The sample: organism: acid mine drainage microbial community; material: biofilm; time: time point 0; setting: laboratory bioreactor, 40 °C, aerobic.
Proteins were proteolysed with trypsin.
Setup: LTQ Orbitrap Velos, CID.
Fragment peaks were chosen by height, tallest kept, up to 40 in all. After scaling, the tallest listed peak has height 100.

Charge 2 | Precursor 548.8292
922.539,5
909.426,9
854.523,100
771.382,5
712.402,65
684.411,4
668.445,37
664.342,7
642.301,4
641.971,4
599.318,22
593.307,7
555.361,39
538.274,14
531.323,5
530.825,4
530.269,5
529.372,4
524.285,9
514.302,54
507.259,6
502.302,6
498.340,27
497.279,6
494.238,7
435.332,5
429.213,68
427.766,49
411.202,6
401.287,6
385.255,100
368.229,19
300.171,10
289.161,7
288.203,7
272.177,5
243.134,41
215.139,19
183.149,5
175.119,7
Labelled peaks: y1 +R = 175.119 | y2 +I = 288.203 | y3 +P = 385.255 | y4 +L = 498.340 | y5 +G = 555.361 | y6 +L = 668.445 | y7 +W = 854.523 | y7^2+ = 427.766 | b2 +LE = 243.134 | b3 +W = 429.213 | b5 +LG = 599.318 | b6 +L = 712.402 | b8 +PI = 922.539 | y3-NH3 = 368.229 | b3-H2O = 411.202 | b4-H2O = 524.285 | a2 = 215.139 | a6 = 684.411 | int WL-CO = 272.177 | int WL = 300.171
Sequence: LEWLGLPIR (very high)
Molecular formula: C53H85N13O12 | Calculated mass: 1095.6441 Da | Precursor mass error: -0.2 ppm